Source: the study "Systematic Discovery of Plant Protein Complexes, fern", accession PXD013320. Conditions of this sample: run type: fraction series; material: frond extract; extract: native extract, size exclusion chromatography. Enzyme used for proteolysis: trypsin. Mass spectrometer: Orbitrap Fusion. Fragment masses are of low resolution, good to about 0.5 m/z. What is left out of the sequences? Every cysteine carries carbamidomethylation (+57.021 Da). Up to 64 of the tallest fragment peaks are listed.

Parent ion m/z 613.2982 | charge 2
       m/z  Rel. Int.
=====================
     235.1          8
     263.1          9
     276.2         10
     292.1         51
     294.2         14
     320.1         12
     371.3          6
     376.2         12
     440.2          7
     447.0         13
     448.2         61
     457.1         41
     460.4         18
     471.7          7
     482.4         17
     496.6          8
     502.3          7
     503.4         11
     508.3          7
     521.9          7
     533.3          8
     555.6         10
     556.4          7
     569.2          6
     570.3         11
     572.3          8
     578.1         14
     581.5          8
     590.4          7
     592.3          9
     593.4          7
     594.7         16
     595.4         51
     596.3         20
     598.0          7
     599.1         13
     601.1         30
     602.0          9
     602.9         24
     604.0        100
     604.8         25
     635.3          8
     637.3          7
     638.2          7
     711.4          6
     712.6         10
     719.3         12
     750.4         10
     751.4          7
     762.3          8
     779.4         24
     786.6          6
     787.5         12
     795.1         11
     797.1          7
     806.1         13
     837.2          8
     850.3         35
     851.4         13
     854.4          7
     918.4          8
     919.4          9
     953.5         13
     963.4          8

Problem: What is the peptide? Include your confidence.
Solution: DFLADQM[Oxidation]TLR
Conf.: 0.98
Competing matches: none close

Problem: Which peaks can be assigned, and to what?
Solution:
y6	779.4
y7	850.3
y8	963.4
y8²⁺	482.4
b2	263.1
b3	376.2
b4	447.0
b7	837.2
y3-H2O	371.3
y6-NH3	762.3
a2	235.1
prec-H2O²⁺	604.0
y7 13C	851.4

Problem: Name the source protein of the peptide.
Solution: Glutathione reductase (KP509_03G088200, A0A8T2V921), residues 298 to 307; the same sequence is also encoded elsewhere (other genes: 1).